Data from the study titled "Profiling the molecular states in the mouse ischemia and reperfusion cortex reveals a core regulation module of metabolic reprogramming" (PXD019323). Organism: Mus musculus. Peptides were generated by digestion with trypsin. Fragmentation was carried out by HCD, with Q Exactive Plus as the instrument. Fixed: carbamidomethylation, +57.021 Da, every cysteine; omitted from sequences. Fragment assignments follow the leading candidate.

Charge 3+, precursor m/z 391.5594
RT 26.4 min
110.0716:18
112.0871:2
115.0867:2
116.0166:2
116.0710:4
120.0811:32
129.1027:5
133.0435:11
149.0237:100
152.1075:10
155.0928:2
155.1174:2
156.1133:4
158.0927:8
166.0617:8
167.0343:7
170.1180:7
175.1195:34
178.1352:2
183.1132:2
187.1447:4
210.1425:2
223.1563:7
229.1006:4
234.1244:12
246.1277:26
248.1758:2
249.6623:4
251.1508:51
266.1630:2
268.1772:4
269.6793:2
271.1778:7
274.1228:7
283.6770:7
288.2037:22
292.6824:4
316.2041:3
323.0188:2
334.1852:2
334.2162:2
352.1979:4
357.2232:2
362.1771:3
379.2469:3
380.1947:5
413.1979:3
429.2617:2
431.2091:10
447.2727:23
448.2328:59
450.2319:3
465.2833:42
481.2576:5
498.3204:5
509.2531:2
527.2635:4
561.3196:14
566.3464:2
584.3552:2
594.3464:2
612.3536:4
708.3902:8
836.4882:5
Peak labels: 175.1195 [y1]; 288.2037 [y2]; 448.2328 [y3]; 561.3196 [y4]; 708.3902 [y5]; 251.1508 [b2]; 465.2833 [b3]; 612.3536 [b4]; 158.0927 [y1-NH3]; 271.1778 [y2-NH3]; 431.2091 [y3-NH3]; 447.2727 [b3-H2O]; 594.3464 [b4-H2O]; 223.1563 [a2]; 584.3552 [a4]; 246.1277 [LC-CO internal]; 274.1228 [LC internal]; 352.1979 [HK[hydroxyisobutyryl] internal]; 110.0716 [H immonium]; 112.0871 [R-NH3 immonium]; 120.0811 [F immonium]; 133.0435 [C(cam) immonium]
Ranking:
* LHK[hydroxyisobutyryl]FLCLR - high, 90%
Modifications: hydroxyisobutyrylation on K3 | Molecular formula: C54H89N15O12S | Precursor error: +2.4 ppm | From protein: Oxidation resistance protein 1 (Oxr1, Q4KMM3) | Species: Mus musculus | Observed mass: 1171.656 Da | Residues whose order the peaks leave open: L1-H2